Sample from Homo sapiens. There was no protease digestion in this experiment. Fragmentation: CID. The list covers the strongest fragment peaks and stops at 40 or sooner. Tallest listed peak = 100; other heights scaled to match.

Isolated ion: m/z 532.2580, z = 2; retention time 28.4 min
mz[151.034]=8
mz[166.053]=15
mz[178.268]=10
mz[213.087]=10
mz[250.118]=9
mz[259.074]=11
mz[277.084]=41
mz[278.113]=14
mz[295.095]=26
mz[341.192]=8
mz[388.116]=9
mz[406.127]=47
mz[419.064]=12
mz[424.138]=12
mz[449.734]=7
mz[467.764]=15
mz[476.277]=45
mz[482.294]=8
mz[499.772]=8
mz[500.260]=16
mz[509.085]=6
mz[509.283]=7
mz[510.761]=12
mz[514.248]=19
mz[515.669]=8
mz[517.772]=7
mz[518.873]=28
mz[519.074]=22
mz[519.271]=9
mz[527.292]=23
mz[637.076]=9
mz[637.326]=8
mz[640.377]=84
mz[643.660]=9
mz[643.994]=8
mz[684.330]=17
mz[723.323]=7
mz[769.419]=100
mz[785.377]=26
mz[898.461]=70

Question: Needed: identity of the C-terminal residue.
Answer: Residue: methionine (M).

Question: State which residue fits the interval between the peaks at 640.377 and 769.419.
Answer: The difference is 129.042, which corresponds to glutamate (E), residue mass 129.043.

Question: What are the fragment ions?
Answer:
166.053: y1 +M(ox)
295.095: y2 +E
424.138: y3 +E
723.323: y6 +SVL
341.192: b3 +SPR
527.292: b5 +SV
640.377: b6 +L
769.419: b7 +E
898.461: b8 +E
449.734: b8++
277.084: y2-H2O
406.127: y3-H2O
509.283: b5-H2O
500.260: precursor-CH4SO++

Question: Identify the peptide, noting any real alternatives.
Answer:
#1 SPRSVLEEM(ox) 0.99

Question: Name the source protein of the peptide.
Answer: AP-1 complex subunit sigma-1A (AP1S1, P61966), residues 147 to 155.

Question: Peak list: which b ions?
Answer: b3, b5, b6, b7 and b8.

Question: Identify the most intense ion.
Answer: It is b7 at m/z 769.419: the first 7 residues (SPRSVLE), charge 1+.